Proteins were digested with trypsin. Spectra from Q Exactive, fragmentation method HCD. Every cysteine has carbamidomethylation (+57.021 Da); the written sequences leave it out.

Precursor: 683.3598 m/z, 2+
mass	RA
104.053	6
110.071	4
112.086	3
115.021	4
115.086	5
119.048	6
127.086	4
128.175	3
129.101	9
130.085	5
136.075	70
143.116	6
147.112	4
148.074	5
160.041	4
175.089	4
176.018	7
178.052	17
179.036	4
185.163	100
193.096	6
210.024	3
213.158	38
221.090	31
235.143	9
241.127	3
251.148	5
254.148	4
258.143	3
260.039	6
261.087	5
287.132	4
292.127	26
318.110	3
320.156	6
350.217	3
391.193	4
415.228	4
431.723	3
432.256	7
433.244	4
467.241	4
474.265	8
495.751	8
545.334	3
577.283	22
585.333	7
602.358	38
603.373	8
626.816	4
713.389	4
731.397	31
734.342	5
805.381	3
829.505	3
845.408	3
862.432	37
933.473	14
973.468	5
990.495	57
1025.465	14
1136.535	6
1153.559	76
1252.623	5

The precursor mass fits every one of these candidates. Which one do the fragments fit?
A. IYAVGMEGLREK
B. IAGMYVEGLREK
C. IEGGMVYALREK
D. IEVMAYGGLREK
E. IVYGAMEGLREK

(E)
How many b and y ions match? 9 for A, 7 for B, 5 for C, 6 for D and 17 for E.

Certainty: very strong, 99%
Identified fragments:
* 104.05 = immonium M
* 112.09 = immonium R-NH3
* 129.10 = y1-H2O
* 130.09 = y1-NH3
* 136.08 = immonium Y
* 147.11 = y1
* 185.16 = a2
* 193.10 = internal-YG-CO
* 213.16 = b2
* 221.09 = internal-YG
* 258.14 = y2-H2O
* 261.09 = internal-ME
* 292.13 = internal-YGA
* 318.11 = internal-MEG
* 320.16 = internal-VYG
* 391.19 = internal-VYGA
* 415.23 = b4-H2O
* 431.72 = y7++
* 432.26 = y3
* 433.24 = b4
* 467.24 = y8++
* 495.75 = y9++
* 545.33 = y4
* 577.28 = y10++
* 585.33 = y5-NH3
* 602.36 = y5
* 626.82 = y11++
* 713.39 = y6-H2O
* 731.40 = y6
* 845.41 = y7-NH3
* 862.43 = y7
* 933.47 = y8
* 973.47 = y9-NH3
* 990.50 = y9
* 1136.54 = y10-NH3
* 1153.56 = y10
* 1252.62 = y11